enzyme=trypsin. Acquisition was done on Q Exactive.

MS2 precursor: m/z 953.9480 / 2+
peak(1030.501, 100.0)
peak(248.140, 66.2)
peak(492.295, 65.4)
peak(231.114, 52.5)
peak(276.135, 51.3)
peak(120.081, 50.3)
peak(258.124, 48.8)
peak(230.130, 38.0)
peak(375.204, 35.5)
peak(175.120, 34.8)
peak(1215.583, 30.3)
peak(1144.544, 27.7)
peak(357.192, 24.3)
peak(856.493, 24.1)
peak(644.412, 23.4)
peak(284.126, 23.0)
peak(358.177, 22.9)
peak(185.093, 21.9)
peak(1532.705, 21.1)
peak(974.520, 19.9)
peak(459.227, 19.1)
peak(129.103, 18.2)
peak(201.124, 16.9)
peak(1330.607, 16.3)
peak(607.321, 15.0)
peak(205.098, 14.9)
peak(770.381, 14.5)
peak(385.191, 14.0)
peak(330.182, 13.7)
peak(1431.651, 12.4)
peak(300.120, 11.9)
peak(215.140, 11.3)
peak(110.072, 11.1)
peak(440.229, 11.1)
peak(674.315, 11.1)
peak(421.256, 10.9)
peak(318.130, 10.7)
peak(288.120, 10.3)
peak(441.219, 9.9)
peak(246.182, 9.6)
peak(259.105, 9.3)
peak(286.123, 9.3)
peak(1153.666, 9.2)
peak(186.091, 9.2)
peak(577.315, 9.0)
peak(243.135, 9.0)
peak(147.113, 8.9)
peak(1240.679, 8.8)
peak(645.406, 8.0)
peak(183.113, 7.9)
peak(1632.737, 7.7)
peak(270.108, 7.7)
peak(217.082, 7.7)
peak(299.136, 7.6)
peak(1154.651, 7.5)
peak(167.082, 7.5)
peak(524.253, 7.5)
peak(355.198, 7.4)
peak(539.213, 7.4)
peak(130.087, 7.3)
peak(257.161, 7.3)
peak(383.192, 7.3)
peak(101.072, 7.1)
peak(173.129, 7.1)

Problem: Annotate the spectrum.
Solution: [(1030.501, "y8"), (248.140, "a2"), (492.295, "y4"), (276.135, "b2"), (120.081, "imm(F)"), (258.124, "b2-H2O"), (375.204, "b3"), (175.120, "y1"), (1215.583, "y10"), (1144.544, "y9"), (357.192, "b3-H2O"), (358.177, "b3-NH3"), (1532.705, "y13"), (459.227, "b4-NH3"), (201.124, "internal-VT"), (1330.607, "y11"), (607.321, "y5"), (770.381, "y6"), (1431.651, "y12"), (300.120, "internal-TTD-H2O"), (674.315, "b6-H2O"), (421.256, "y3"), (318.130, "internal-TTD"), (288.120, "internal-TDA"), (259.105, "b2-NH3"), (183.113, "internal-VT-H2O"), (270.108, "internal-TDA-H2O"), (217.082, "internal-TD"), (539.213, "internal-PYYD"), (257.161, "y2-NH3"), (101.072, "a1"), (173.129, "internal-VT-CO")]

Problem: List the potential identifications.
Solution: QFVTTDANPYYDAFVR (firm)

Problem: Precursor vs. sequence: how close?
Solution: The computed m/z is 953.9521; the error is therefore -4.3 ppm.

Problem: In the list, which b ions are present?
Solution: b2 and b3.

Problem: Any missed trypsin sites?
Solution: None present.